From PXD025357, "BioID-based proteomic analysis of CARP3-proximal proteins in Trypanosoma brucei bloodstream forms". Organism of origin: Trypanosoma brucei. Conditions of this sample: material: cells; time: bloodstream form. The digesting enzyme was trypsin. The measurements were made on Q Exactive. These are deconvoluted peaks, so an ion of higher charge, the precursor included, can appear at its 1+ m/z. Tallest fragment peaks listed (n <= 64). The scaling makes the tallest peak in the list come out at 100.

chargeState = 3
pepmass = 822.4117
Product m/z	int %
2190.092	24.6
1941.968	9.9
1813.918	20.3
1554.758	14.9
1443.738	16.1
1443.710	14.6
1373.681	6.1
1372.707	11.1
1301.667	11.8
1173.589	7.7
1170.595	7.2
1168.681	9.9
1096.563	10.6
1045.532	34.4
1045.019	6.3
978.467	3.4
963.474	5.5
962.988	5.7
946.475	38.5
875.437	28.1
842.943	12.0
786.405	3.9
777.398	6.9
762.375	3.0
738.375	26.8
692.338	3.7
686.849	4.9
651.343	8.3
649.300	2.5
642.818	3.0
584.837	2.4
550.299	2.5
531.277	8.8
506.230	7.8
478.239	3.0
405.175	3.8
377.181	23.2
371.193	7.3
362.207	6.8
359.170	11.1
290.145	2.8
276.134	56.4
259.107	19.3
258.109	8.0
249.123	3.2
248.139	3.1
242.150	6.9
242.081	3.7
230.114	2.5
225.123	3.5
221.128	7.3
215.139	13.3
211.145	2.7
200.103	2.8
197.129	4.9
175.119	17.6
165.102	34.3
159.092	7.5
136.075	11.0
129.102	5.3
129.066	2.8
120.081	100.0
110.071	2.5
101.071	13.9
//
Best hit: FQTFQELQAAQQVAHSTFLDR
Posterior probability: 99%
Modified residues: none
Formula: C110H165N31O34
Theoretical neutral mass: 2464.2135 Da
Explained intensity: 78%
Backbone bonds with an ion: 18 of 20
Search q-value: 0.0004
Protein: ATP-dependent RNA helicase, putative (Tb04.1D20.850, Q57XZ3)
Observed mass: 2464.213 Da
Residues whose order the peaks leave open: F1-Q2, F18-L19
Assignments:
mz,ion
120.08,F immonium
276.13,b2
946.48,y8
1045.53,y9
875.44,y7
738.38,y6
2190.09,y19
377.18,b3
1813.92,y16
259.11,b2-NH3
175.12,y1
1443.74,y13
1554.76,y14-NH3
101.07,Q immonium
842.94,y15(2+)
1301.67,y11
359.17,b3-H2O
1372.71,y12
1941.97,y17
651.34,y5
258.11,internal QE
506.23,b4-H2O
1173.59,y10
221.13,internal TF-CO
371.19,internal QEL
777.40,y14-H2O(2+)
242.15,internal LQ
362.21,internal TFL
1045.02,y18(2+)
962.99,y17-NH3(2+)
686.85,y12(2+)
786.41,y14(2+)
405.18,internal FQE
249.12,internal TF
248.14,a2
642.82,y11-NH3(2+)
200.10,internal QA
290.15,y2
550.30,y4
110.07,H immonium
230.11,internal QT